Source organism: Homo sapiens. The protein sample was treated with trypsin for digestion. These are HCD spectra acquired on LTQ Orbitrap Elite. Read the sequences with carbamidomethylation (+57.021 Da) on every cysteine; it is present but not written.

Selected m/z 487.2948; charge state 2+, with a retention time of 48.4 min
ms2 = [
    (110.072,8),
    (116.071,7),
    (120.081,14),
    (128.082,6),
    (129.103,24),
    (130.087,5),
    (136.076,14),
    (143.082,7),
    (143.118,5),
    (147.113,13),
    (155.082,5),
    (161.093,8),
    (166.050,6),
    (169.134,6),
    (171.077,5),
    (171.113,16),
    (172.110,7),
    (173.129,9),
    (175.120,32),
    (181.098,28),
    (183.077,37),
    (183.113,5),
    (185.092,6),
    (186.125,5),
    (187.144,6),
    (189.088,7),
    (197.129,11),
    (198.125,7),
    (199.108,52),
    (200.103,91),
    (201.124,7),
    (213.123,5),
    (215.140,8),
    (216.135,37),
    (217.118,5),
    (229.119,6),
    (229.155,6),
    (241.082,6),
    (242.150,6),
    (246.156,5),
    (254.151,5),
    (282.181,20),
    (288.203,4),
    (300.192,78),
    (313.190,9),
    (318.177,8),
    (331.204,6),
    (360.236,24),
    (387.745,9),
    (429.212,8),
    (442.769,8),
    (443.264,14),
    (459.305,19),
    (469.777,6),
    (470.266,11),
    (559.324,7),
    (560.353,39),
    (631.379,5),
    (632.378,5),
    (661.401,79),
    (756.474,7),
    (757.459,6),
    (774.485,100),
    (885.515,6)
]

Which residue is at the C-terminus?
R, that is, arginine.

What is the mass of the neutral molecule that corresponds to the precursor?
The expression (m/z − 1.00728) × 2 evaluates to 972.575 Da.

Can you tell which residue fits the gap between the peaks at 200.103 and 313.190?
The gap is 113.087, which matches leucine or isoleucine (L/I), residue mass 113.084.

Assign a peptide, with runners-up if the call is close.
AQLTTVGKR - very strong, 99%

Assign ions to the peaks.
a2 = 172.110, internal TV-CO = 173.129, y1 = 175.120, b2-NH3 = 183.077, internal TV-H2O = 183.113, internal GK = 186.125, internal LT-CO = 187.144, internal LT-H2O = 197.129, b2 = 200.103, internal TV = 201.124, internal LT = 215.140, internal QL = 242.150, b3 = 313.190, y6++ = 331.204, y3 = 360.236, y7++ = 387.745, y8-H2O++ = 442.769, y8-NH3++ = 443.264, y4 = 459.305, y5 = 560.353, y6 = 661.401, y7-H2O = 756.474, y7-NH3 = 757.459, y7 = 774.485, y8-NH3 = 885.515

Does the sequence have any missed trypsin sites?
Yes, 1: after K8.

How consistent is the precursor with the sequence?
The theoretical value, m/z 487.2931, yields a relative error of +3.5 ppm.

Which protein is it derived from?
Adenylosuccinate lyase (ADSL, P30566), residues 163 to 171.